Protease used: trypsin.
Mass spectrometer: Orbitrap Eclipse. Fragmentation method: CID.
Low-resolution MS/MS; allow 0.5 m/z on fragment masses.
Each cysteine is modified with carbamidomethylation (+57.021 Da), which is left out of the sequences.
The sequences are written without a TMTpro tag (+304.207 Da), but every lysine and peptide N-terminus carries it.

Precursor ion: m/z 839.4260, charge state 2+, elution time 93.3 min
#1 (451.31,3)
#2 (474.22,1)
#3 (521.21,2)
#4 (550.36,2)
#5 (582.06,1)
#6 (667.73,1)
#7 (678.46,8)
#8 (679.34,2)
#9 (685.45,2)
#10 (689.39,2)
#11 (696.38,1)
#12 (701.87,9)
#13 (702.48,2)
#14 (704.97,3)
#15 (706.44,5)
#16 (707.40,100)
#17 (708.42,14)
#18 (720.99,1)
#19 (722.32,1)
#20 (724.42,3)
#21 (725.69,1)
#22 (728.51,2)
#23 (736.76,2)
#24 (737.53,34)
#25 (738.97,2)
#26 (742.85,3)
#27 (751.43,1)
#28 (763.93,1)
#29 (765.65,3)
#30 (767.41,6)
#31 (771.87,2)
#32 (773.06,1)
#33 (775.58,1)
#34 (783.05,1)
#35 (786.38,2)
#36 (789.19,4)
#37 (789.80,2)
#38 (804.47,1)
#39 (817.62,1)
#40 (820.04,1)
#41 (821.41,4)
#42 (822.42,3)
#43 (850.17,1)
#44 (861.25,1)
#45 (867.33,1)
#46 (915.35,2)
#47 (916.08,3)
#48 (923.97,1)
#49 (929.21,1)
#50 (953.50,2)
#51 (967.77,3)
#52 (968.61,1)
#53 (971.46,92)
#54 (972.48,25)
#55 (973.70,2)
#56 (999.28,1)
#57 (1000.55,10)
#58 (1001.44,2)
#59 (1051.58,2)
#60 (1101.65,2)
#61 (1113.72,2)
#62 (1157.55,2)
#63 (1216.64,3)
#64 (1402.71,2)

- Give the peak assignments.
  678.46 = y5, 971.46 = y8, 1157.55 = y10, 521.21 = b2, 707.40 = b4, 1000.55 = b7, 1101.65 = b8, 1216.64 = b9, 1402.71 = b10, 689.39 = b4-H2O, 786.38 = b5-H2O, 708.42 = b4 isotope, 972.48 = y8 isotope, 1001.44 = b7 isotope

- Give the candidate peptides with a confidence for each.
  #1 SESVPPVTDWAW (0.99)

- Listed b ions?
  b2, b4, b7, b8, b9 and b10.

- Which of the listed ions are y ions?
  y5, y8 and y10.